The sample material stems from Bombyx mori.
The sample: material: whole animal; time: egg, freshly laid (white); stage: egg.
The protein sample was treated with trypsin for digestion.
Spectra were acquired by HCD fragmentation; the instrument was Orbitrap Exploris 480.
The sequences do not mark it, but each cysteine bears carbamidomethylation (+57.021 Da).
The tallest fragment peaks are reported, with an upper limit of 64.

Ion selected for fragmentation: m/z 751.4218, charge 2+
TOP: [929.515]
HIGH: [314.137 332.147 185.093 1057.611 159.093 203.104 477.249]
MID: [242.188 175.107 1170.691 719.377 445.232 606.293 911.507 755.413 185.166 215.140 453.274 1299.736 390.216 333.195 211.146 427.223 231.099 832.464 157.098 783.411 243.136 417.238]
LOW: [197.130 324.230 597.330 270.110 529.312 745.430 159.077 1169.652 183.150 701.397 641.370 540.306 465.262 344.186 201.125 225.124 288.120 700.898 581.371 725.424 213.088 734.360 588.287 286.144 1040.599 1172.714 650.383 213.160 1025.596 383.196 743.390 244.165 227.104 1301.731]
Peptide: TTELKPLLESGWK (confident)
Modifications: none
Calculated monoisotopic mass: 1500.8188 Da
Precursor error: +6.8 ppm
Share of listed intensity explained: 88%
Backbone bonds with an ion: 11 of 12
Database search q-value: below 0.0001
From protein: 4a-hydroxytetrahydrobiopterin dehydratase (A0A8R1WIG5)
Species: Bombyx mori
Observed mass: 1500.829 Da
Order not shown by the fragments: W12-K13
Assigned peaks: immonium W (159.093), a2 (175.107), internal PL-28 (183.150), b2-18 (185.093), b2 (203.104), internal PL (211.146), internal TE-18 (213.088), internal EL-28 (215.140), internal EL-18 (225.124), internal TE (231.099), internal LK (242.188), internal EL (243.136), b3-18 (314.137), internal PLL (324.230), b3 (332.147), y2 (333.195), internal TEL (344.186), y3 (390.216), a4 (417.238), b4-18 (427.223), b4 (445.232), internal PLLE (453.274), y8^2 (465.262), y4 (477.249), y9^2 (529.312), internal PLLES (540.306), y5-18 (588.287), internal PLLESG (597.330), y5 (606.293), y11-18^2 (641.370), y12^2 (700.898), y12^2 iso1 (701.397), y6 (719.377), y7 (832.464), y8-18 (911.507), y8 (929.515), b9 (1025.596), y9 (1057.611), b11 (1169.652), y10 (1170.691), y11 (1299.736)